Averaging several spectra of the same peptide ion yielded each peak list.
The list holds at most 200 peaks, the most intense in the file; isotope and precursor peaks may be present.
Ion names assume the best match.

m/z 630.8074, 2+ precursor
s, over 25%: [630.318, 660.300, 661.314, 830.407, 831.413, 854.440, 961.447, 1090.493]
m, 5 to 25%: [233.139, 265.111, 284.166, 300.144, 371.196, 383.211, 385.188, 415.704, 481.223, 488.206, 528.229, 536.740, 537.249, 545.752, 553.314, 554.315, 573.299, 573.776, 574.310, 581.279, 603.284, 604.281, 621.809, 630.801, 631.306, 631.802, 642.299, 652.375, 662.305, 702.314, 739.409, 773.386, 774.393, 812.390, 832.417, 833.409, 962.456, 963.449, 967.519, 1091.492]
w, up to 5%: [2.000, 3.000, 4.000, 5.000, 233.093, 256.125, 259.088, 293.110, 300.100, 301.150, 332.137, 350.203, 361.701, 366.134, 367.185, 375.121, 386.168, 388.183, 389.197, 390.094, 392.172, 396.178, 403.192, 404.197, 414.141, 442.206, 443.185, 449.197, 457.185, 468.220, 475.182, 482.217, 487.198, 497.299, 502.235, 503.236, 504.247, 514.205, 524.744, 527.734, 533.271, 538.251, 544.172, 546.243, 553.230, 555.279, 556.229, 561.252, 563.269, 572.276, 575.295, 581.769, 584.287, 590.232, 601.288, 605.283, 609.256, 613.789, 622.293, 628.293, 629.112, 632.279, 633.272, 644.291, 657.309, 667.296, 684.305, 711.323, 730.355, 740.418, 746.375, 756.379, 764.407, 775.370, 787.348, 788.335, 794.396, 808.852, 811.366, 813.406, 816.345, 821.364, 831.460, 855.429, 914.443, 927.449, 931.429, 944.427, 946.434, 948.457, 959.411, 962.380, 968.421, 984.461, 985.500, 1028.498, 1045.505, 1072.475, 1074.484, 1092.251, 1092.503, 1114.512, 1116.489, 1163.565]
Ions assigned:
284.166 → y2 +HK
371.196 → y3 +S
502.235 → y4 +M
603.284 → y5 +T
660.300 → y6 +G
773.386 → y7 +I
830.407 → y8 +G
415.704 → y8++
961.447 → y9 +M
481.223 → y9++
1090.493 → y10 +E
545.752 → y10++
300.144 → b3 +GLE
488.206 → b5 +MG
601.288 → b6 +I
1114.512 → b11
642.299 → y6-H2O
756.379 → y7-NH3
812.390 → y8-H2O
944.427 → y9-NH3
1072.475 → y10-H2O
536.740 → y10-H2O++
959.411 → b10-H2O
573.299 → a6
621.809 → p-H2O++
622.293 → p-NH3++
630.801 → p++
233.093 → TM internal
403.192 → IGTM internal
457.185 → TMSH internal
301.150 → b3 iso1
537.249 → y10-H2O++ iso1
604.281 → y5 iso1
605.283 → y5 iso2
631.306 → p++ iso1
631.802 → p++ iso2
661.314 → y6 iso1
774.393 → y7 iso1
813.406 → y8-H2O iso1
831.413 → y8 iso1
832.417 → y8 iso2
833.409 → y8 iso3
962.456 → y9 iso1
1091.492 → y10 iso1
1092.503 → y10 iso2
Match: GLEMGIGTMSHK
Assignment confidence: firm
Competing matches: nothing close
Modified residues: none
Order not fixed by the main ion series: G1-L2

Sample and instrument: The sample originates from Zea mays. Tandem mass spectra were obtained by CID.